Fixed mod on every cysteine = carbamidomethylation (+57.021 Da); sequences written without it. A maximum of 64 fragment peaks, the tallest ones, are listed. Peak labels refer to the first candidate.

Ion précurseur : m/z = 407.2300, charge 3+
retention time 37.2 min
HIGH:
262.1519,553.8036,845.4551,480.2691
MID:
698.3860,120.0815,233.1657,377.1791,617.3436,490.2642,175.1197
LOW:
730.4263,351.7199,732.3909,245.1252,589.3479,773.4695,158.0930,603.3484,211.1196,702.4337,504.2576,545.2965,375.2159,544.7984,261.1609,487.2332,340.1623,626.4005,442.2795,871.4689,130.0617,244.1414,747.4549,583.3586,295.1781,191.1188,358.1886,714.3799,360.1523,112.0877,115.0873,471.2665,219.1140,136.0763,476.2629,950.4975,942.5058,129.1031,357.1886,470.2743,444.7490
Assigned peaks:
m/z 175.1197: y1
m/z 262.1519: y2
m/z 377.1791: y3
m/z 490.2642: y4
m/z 603.3484: y5
m/z 732.3909: y6
m/z 444.7490: y7++
m/z 480.2691: y8++
m/z 553.8036: y9++
m/z 261.1609: b2
m/z 617.3436: b5
m/z 730.4263: b6
m/z 158.0930: y1-NH3
m/z 244.1414: y2-H2O
m/z 245.1252: y2-NH3
m/z 360.1523: y3-NH3
m/z 714.3799: y6-H2O
m/z 358.1886: y6-NH3++
m/z 871.4689: y7-NH3
m/z 942.5058: y8-NH3
m/z 544.7984: y9-H2O++
m/z 233.1657: a2
m/z 589.3479: a5
m/z 702.4337: a6
m/z 191.1188: int. FA-CO
m/z 219.1140: int. FA
m/z 357.1886: int. ARE
m/z 375.2159: int. FAR
m/z 470.2743: int. AREI
m/z 504.2576: int. FARE
m/z 112.0877: Imm-R-NH3
m/z 120.0815: Imm-F
m/z 545.2965: y9-H2O++ 13C
Shortlist: {"IFAREILDSR": "90%"}
PTMs: none
Formula: C54H90N16O16
Theoretical neutral mass: 1218.6721 Da
Mass error: -3.2 ppm
Matched intensity: 75%
Backbone bonds with an ion: 9 of 9

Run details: The sample was prepared from Homo sapiens. Proteolysis was carried out with trypsin. Fragment ions were generated by HCD.